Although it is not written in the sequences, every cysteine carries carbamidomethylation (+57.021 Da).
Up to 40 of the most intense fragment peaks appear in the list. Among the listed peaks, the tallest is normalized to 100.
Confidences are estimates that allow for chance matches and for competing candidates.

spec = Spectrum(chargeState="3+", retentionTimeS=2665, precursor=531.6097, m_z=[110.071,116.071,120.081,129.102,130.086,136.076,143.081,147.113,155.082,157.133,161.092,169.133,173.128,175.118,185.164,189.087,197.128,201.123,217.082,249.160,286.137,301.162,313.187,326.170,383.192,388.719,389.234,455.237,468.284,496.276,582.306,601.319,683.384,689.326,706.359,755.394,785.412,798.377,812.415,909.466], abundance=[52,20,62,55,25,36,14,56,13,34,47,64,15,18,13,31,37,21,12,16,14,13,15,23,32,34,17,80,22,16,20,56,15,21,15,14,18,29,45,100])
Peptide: TSPVEGLPGT(-h2o)APDLEK
P(correct): 85%
Also possible: none close
Chemical formula: C70H113N17O25; Calculated monoisotopic mass: 1591.8094 Da; Precursor error: -1.3 ppm; Explained intensity: 58%; Bonds covered: 7 of 15; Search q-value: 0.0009; Neutral mass: 1591.807 Da; Residues whose order the peaks leave open: T1-S2, V4-L7, T10-A11, P12-E15
Explained peaks:
129.102 → y1-H2O
130.086 → y1-NH3
147.113 → y1
155.082 → internal PG
161.092 → a2
169.133 → internal PV-CO
189.087 → b2
197.128 → internal PV
286.137 → b3
301.162 → y5++
326.170 → internal PVE
383.192 → internal PVEG
455.237 → y9++
496.276 → internal PVEGL
601.319 → y5
755.394 → y7
812.415 → y8
909.466 → y9

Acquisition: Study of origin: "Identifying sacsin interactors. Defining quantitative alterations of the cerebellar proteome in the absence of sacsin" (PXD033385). Species listed for the study: Homo sapiens and Mus musculus. Sample details: strain: C57BL/6; material: cerebellum; genotype: Sacs knockout; extract: whole tissue lysate (8 M urea); method: Orbitrap Exploris 480. Cleavage enzyme: trypsin. Fragmented by HCD.